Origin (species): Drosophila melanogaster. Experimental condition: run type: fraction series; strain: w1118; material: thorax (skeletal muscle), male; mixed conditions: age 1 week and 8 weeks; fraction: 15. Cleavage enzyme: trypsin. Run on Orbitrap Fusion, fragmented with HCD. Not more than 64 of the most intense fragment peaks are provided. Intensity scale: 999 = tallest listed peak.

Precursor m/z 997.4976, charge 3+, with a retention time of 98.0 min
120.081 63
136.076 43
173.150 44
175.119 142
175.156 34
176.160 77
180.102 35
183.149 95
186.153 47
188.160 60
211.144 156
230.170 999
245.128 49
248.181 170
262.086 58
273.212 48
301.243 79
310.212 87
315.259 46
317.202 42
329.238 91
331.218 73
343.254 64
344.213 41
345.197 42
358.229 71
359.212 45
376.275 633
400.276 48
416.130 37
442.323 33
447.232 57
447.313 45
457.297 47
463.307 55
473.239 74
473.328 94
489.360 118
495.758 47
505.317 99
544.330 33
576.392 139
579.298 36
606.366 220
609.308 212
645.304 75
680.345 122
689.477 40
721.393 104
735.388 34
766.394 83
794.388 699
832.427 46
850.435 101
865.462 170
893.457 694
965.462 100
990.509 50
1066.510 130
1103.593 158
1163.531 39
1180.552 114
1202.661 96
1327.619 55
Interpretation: (tmt)-TYDANVPLVLM(ox)NSFNTDEDTEK(tmt) 0.99
Formula: C124[13C]8H206N28[15N]2O46S; Monoisotopic mass: 2989.4632 Da; Error: +2.6 ppm; Share of listed intensity explained: 71%; Measured neutral mass: 2989.471 Da; Residues the ladder does not order: Y2-D3, L10-S13
Interpreted peaks:
120.081 63 immonium F
136.076 43 immonium Y
173.150 44 none
175.119 142 none
175.156 34 none
176.160 77 none
180.102 35 none
183.149 95 internal PL-CO
186.153 47 none
188.160 60 none
211.144 156 internal PL
230.170 999 whole tag
245.128 49 none
248.181 170 none
262.086 58 internal M(ox)N
273.212 48 none
301.243 79 none
310.212 87 internal VPL
315.259 46 none
317.202 42 none
329.238 91 none
331.218 73 b1
343.254 64 none
344.213 41 none
345.197 42 none
358.229 71 none
359.212 45 none
376.275 633 y1
400.276 48 none
416.130 37 none
442.323 33 none
447.232 57 none
447.313 45 none
457.297 47 none
463.307 55 none
473.239 74 none
473.328 94 none
489.360 118 none
495.758 47 none
505.317 99 y2
544.330 33 none
576.392 139 none
579.298 36 none
606.366 220 y3
609.308 212 b3
645.304 75 none
680.345 122 b4
689.477 40 none
721.393 104 y4
735.388 34 none
766.394 83 a5
794.388 699 b5
832.427 46 y5-H2O
850.435 101 y5
865.462 170 a6
893.457 694 b6
965.462 100 y6
990.509 50 b7
1066.510 130 y7
1103.593 158 b8
1163.531 39 y8-NH3
1180.552 114 y8
1202.661 96 b9
1327.619 55 y9